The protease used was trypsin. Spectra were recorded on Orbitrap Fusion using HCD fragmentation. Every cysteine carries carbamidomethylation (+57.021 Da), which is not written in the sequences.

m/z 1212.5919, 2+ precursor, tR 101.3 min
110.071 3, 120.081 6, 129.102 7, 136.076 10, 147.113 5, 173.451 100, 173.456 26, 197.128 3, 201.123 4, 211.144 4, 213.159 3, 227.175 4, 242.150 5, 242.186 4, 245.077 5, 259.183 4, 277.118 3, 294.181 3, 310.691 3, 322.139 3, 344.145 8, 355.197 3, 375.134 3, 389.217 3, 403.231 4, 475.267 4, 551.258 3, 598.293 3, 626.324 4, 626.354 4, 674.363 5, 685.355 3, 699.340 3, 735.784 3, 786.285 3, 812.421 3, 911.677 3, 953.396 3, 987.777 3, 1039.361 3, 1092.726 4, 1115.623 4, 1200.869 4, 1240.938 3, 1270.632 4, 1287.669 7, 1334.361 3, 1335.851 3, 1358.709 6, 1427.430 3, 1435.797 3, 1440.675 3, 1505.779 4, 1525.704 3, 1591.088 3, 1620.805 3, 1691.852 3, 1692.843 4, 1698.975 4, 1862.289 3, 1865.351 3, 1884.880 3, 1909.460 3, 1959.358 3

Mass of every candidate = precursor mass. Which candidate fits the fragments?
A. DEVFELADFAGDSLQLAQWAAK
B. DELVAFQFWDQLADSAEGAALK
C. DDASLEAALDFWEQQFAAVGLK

A, peptide DEVFELADFAGDSLQLAQWAAK.

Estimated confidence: 0.99
Labelled peaks: 147.113 [y1] | 475.267 [y4] | 674.363 [y6] | 1115.623 [y10] | 1287.669 [y12] | 1358.709 [y13] | 1505.779 [y14] | 1620.805 [y15] | 1691.852 [y16] | 245.077 [b2] | 344.145 [b3] | 129.102 [y1-H2O] | 201.123 [y2-NH3] | 120.081 [Imm-F] | 1692.843 [y16 M+1]